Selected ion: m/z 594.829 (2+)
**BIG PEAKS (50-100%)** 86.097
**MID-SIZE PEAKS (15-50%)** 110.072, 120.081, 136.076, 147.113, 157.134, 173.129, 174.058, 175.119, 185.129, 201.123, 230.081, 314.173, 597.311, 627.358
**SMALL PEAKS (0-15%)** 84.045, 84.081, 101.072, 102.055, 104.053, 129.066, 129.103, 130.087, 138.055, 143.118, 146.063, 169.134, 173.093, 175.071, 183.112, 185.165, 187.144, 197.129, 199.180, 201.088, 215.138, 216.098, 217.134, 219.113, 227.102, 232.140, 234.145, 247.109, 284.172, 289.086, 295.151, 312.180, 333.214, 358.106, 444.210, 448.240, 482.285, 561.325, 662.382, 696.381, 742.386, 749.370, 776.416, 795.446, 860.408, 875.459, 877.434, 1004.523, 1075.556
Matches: {"LAEVNTLDVSK": "99%"}
PTMs: none
Elemental formula: C51H89N13O19
Calculated monoisotopic mass: 1187.6398 Da
Bond coverage: 9 of 10
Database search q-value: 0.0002
Precursor neutral mass: 1187.643 Da
Order not fixed by the main ion series: N5-T6
Fragment annotation:
86.097 → L/I immonium
185.129 → b2
157.134 → a2
147.113 → y1
314.173 → b3
129.103 → y1-H2O
102.055 → E immonium
776.416 → y7
234.145 → y2
84.081 → K-NH3 immonium
448.240 → y4
130.087 → y1-NH3
84.045 → E-H2O immonium
444.210 → internal-EVNT
1004.523 → y9
333.214 → y3
561.325 → y5
1075.556 → y10

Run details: The study covers Caenorhabditis elegans and Homo sapiens. Peptides were produced with trypsin as the protease. The peptide ions were fragmented by HCD; the mass spectrometer was Q Exactive HF.